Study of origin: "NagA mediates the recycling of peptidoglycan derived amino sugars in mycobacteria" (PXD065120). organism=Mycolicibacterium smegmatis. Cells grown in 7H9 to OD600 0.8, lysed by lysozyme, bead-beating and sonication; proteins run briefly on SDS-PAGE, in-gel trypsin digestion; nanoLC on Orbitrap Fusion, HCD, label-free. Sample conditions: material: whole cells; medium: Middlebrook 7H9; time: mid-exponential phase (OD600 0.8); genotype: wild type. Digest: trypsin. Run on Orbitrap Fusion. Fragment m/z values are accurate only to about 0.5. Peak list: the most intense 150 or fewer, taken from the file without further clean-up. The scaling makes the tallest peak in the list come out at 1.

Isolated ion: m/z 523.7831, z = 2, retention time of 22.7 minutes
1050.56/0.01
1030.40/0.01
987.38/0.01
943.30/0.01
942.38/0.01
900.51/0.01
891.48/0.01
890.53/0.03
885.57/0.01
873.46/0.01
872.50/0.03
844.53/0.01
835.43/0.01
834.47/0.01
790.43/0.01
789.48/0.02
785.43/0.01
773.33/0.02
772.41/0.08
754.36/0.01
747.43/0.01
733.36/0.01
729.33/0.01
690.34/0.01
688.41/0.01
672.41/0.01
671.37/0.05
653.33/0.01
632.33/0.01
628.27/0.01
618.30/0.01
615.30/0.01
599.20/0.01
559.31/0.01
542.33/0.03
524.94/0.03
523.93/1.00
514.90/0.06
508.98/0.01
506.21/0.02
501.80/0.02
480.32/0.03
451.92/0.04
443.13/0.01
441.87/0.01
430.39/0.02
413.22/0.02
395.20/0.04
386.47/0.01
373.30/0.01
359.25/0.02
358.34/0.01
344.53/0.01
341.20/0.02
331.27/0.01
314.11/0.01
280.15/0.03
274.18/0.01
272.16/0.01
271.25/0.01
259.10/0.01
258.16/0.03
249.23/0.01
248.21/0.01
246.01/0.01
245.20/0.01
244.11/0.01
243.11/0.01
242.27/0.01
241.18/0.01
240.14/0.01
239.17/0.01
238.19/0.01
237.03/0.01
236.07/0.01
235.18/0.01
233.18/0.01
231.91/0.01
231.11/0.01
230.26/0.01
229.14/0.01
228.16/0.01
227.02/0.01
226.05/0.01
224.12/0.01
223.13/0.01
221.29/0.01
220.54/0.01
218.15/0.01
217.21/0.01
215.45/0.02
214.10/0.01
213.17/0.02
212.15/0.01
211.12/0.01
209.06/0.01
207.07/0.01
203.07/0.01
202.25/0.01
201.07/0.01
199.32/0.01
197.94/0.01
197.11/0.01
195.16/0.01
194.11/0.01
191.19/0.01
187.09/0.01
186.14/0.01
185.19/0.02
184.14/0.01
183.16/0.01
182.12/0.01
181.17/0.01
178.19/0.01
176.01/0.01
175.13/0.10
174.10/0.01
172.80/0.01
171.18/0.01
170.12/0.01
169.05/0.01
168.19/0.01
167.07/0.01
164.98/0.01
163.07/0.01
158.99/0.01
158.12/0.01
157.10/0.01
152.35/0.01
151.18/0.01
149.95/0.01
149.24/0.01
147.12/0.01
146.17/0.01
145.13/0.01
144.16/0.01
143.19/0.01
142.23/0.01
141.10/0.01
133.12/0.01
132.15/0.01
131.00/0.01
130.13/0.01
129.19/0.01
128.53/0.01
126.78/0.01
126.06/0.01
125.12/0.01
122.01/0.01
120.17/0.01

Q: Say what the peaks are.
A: 145.13: b2, 157.10: y1-H2O, 175.13: y1, 230.26: a3, 240.14: b3-H2O, 258.16: b3, 280.15: y4++, 331.27: y2, 341.20: b4-H2O, 359.25: b4, 395.20: y6++, 413.22: y3-NH3, 430.39: y3, 451.92: y7++, 480.32: y8++, 514.90: precursor-H2O++, 542.33: y4-NH3, 559.31: y4, 671.37: y5-NH3, 672.41: y5-NH3 M+1, 688.41: y5, 772.41: y6-NH3, 773.33: y6-NH3 M+1, 789.48: y6, 790.43: y6 M+1, 844.53: a8, 872.50: b8, 873.46: b8 M+1, 885.57: y7-NH3

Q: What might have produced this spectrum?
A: SGLTEEVRR
Est. probability: 0.99
Other candidates: nothing close

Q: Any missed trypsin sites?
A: After R8; 1 in total.

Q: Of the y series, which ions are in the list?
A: y1, y2, y3, y4, y5, y6, y7 and y8.